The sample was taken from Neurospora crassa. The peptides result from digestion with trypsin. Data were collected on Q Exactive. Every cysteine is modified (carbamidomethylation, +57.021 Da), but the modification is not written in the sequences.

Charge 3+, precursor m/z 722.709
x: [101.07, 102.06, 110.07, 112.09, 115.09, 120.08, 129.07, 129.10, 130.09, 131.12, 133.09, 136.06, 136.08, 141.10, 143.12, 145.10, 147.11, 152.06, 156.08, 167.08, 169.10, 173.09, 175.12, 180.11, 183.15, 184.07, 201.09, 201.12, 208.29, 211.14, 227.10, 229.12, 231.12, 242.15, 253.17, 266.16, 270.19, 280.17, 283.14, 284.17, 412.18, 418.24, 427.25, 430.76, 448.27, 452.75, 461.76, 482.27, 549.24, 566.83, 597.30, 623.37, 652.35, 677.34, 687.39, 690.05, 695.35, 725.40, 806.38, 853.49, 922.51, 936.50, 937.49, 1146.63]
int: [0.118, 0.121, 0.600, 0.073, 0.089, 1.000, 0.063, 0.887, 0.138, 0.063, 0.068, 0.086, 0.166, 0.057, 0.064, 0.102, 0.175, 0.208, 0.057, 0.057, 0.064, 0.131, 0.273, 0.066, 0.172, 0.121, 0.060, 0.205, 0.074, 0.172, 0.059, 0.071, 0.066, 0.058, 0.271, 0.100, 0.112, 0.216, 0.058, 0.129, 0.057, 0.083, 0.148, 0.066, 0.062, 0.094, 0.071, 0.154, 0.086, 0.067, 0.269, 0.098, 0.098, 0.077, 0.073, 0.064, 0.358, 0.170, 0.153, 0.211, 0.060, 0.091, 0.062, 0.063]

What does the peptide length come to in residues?
Peptide length = 18 residues.

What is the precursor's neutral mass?
The m/z less the proton mass (1.00728), all multiplied by 3, is 2165.105 Da.

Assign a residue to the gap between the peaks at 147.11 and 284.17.
The spacing of 137.06 matches histidine (H), whose residue mass is 137.06.

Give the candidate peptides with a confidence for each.
IRPDDKKS(ph)PLLQPANEHK, firm, 99%

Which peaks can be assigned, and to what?
| m/z | ion |
|---|---|
| 147.11 | y(1) |
| 284.17 | y(2) |
| 695.35 | y(6) |
| 936.50 | y(8) |
| 1146.63 | y(10) |
| 270.19 | b(2) |
| 482.27 | b(4) |
| 597.30 | b(5) |
| 725.40 | b(6) |
| 853.49 | b(7) |
| 427.25 | b(7)++ |
| 129.10 | y(1)-H2O |
| 130.09 | y(1)-NH3 |
| 266.16 | y(2)-H2O |
| 677.34 | y(6)-H2O |
| 806.38 | y(7)-NH3 |
| 253.17 | b(2)-NH3 |
| 175.12 | b(3)-H2O++ |
| 418.24 | b(7)-H2O++ |
| 922.51 | b(8)-H3PO4 |
| 461.76 | b(8)-H3PO4++ |
| 566.83 | b(10)-H3PO4++ |
| 623.37 | b(11)-H3PO4++ |
| 687.39 | b(12)-H3PO4++ |
| 690.05 | precursor-H3PO4+++ |
| 141.10 | int(PA-CO) |
| 169.10 | int(PA) |
| 183.15 | int(PL-CO) |
| 211.14 | int(PL) |
| 242.15 | int(LQ) |
| 283.14 | int(PAN) |
| 412.18 | int(PANE) |
| 549.24 | int(PANEH) |
| 101.07 | Imm-Q |
| 102.06 | Imm-E |
| 110.07 | Imm-H |
| 112.09 | Imm-R-NH3 |

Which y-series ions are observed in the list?
y1, y2, y6, y8 and y10.

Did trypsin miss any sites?
Missed cleavage count: 2; located after K6 and K7.

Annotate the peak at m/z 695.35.
At m/z 695.35: y(6), corresponding to the last 6 residues (PANEHK), charge 1+.